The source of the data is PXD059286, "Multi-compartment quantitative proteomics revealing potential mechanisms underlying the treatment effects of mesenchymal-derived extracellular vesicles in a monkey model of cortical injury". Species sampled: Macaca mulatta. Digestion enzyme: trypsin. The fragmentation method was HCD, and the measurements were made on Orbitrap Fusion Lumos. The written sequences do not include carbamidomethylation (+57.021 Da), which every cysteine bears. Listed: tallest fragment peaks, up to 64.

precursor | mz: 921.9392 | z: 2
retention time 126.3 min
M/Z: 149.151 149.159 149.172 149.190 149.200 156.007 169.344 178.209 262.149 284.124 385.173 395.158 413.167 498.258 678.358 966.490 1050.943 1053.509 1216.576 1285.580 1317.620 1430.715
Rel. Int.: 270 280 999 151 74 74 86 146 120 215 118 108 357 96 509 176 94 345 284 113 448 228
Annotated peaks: y2 = 262.149; y6 = 678.358; y8 = 966.490; y9 = 1053.509; y10 = 1216.576; y11 = 1317.620; y12 = 1430.715; b3 = 284.124; b4 = 413.167; b4-H2O = 395.158; a4 = 385.173
Suggested sequence: PGEEITYSCKPGYVSR (99%)
Elemental formula: C80H123N21O27S
Precursor mass error: +1.1 ppm
Bond coverage: 8 of 15
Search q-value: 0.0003
Order not fixed by the main ion series: P1-E3, C9-K10, P11-V14, S15-R16